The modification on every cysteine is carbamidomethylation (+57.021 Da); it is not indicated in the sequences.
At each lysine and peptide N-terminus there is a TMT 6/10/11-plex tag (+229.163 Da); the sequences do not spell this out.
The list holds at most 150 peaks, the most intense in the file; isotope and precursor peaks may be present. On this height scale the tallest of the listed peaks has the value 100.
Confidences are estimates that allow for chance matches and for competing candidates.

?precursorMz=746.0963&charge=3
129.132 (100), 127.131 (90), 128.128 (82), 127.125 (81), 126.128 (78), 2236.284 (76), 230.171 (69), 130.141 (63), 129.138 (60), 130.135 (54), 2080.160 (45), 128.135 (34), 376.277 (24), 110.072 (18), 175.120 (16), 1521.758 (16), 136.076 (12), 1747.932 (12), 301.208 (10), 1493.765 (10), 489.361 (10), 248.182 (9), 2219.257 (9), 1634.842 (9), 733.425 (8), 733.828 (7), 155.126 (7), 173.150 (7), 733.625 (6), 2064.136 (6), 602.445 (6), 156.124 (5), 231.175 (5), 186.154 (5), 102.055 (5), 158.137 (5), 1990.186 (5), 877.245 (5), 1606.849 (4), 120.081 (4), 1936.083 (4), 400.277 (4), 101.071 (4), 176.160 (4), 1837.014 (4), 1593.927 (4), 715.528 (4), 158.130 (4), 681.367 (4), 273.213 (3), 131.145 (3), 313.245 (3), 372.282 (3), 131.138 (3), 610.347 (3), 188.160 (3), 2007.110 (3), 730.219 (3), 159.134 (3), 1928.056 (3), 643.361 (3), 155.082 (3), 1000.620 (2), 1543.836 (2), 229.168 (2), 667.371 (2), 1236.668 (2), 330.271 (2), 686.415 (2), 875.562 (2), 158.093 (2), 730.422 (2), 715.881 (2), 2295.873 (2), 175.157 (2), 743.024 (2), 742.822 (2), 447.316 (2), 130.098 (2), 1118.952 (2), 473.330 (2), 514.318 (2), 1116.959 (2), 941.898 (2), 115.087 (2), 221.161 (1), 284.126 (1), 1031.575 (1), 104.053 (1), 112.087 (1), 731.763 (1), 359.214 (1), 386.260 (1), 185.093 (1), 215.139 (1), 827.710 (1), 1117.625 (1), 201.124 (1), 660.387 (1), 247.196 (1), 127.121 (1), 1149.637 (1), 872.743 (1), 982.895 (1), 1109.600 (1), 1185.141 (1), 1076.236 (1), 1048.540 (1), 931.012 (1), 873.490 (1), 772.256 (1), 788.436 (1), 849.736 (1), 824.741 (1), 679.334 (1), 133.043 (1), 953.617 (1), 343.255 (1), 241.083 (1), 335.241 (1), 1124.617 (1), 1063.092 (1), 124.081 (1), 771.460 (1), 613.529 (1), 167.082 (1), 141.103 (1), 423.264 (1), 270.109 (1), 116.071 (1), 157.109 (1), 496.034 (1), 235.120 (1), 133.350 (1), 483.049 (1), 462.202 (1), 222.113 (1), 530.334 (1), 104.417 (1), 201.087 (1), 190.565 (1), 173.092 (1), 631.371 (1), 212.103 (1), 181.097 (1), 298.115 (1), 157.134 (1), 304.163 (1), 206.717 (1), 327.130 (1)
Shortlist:
#1 AVNEKSCNCLLLK: 99%
Modified residues: only the fixed ones
Monoisotopic mass: 2235.2688 Da
Error: -0.8 ppm
Share of listed intensity explained: 76%
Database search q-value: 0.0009
Source protein: Alpha-enolase (ENO1, P06733)
Protein positions: 331-343
Precursor neutral mass: 2235.267 Da
Peak identities: 376.277 is y1, 489.361 is y2, 602.445 is y3, 715.528 is y4, 875.562 is y5, 1149.637 is y7, 1236.668 is y8, 1593.927 is y9, 1837.014 is y11, 1936.083 is y12, 301.208 is b1, 400.277 is b2, 514.318 is b3, 643.361 is b4, 1000.620 is b5, 681.367 is b8(2+), 1521.758 is b9, 1634.842 is b10, 1747.932 is b11, 931.012 is b12(2+), 273.213 is a1, 372.282 is a2, 1493.765 is a9, 1606.849 is a10, 2236.284 is prec, 102.055 is imm E, 133.043 is imm C(cam), 230.171 is intact tag, 126.128 is tag reporter, 127.121 is tag reporter, 127.125 is tag reporter, 127.131 is tag reporter, 128.128 is tag reporter, 128.135 is tag reporter, 129.132 is tag reporter, 129.138 is tag reporter, 130.135 is tag reporter, 130.141 is tag reporter, 131.138 is tag reporter, 131.145 is tag reporter, 231.175 is intact tag+i

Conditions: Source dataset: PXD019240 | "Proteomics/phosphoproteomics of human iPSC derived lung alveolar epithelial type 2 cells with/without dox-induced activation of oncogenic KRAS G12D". Material from Homo sapiens was analysed. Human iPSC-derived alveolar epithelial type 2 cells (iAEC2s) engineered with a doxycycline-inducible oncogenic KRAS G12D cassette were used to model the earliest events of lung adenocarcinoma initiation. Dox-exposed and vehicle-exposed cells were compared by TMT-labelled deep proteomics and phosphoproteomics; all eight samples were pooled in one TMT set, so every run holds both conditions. For digestion, trypsin was used. The experiment used Q Exactive HF-X as its mass spectrometer. Fragments with a clear isotope pattern were recalculated as singly charged ions.